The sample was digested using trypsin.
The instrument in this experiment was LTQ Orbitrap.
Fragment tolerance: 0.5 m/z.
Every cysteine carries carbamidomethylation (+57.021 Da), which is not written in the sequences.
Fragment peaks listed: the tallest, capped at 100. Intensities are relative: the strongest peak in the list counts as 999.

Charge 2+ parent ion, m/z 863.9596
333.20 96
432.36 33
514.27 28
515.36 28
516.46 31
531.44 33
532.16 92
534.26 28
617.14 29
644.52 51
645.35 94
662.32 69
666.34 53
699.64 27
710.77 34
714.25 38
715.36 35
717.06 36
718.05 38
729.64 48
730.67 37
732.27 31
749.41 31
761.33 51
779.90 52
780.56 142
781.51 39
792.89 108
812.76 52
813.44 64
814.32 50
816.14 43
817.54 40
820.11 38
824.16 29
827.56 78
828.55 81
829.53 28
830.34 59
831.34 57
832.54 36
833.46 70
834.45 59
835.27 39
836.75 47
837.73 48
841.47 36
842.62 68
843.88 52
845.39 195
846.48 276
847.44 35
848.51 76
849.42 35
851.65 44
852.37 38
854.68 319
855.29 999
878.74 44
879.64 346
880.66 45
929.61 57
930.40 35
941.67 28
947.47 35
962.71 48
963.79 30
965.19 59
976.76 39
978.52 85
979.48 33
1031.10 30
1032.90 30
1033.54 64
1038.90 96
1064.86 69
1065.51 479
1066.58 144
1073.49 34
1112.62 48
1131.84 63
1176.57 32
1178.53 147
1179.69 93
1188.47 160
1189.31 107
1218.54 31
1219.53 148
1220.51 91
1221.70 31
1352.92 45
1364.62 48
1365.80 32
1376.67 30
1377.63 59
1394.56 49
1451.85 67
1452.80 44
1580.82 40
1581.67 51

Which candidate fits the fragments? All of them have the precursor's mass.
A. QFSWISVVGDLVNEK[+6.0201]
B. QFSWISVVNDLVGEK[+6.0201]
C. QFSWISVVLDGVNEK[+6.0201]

Answer: B
Number of matched b and y ions: 11 for A, 13 for B and 11 for C.

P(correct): 99%
Fragment matches: {"b4-17": 532.16, "b5-17": 645.35, "b5": 662.32, "y6": 666.34, "b6-17": 732.27, "b6": 749.41, "y7": 780.56, "y7 iso1": 781.51, "b7-18": 830.34, "b7": 848.51, "b7 iso1": 849.42, "parent-18^2+": 855.29, "y8": 879.64, "y8 iso1": 880.66, "b8-18": 929.61, "b8": 947.47, "y9": 978.52, "y9 iso1": 979.48, "y10": 1065.51, "y10 iso1": 1066.58, "b10": 1176.57, "y11": 1178.53, "y11 iso1": 1179.69, "y12": 1364.62, "y12 iso1": 1365.80, "y13": 1451.85, "y13 iso1": 1452.80, "y14-18": 1580.82}